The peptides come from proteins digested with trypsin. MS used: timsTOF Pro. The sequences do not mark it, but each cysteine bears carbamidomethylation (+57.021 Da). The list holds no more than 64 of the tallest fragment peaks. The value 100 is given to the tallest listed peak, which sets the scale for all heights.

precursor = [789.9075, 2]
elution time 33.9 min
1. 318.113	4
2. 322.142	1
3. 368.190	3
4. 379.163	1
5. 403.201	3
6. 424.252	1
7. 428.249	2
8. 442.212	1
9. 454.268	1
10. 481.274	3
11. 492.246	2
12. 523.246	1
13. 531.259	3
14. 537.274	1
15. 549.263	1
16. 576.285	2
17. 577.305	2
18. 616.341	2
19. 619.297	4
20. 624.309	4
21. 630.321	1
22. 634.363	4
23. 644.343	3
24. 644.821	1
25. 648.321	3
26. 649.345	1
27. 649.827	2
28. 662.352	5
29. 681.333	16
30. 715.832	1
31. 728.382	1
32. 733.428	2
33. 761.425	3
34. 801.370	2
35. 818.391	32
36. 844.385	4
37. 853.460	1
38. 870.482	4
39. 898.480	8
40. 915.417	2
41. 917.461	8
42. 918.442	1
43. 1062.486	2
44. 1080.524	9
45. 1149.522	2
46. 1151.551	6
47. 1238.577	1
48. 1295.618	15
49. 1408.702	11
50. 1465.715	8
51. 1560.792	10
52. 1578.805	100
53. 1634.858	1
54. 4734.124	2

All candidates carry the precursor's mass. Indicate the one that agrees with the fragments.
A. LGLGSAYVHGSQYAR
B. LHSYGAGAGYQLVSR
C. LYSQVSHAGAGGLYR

Best fit: A
How many b and y ions does each candidate match? 15 for A, 1 for B and 2 for C.

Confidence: 0.99
Identified fragments:
- 322.142: int(SAY)
- 379.163: int(SQY)
- 428.249: b5
- 481.274: b6-H2O
- 537.274: y4
- 576.285: y10++
- 624.309: y5
- 644.343: b7-H2O
- 662.352: b7
- 681.333: y6
- 733.428: a8
- 761.425: b8
- 801.370: y7-NH3
- 818.391: y7
- 870.482: a9
- 898.480: b9
- 917.461: y8
- 1080.524: y9
- 1151.551: y10
- 1295.618: y12
- 1408.702: y13
- 1465.715: y14
- 1578.805: prec
Likely interfering peptide: MEGISFASAGEHDTK (2+, m/z 790.36): b3 318.113, y8 844.385, y9 915.417, y10 1062.486, y11 1149.522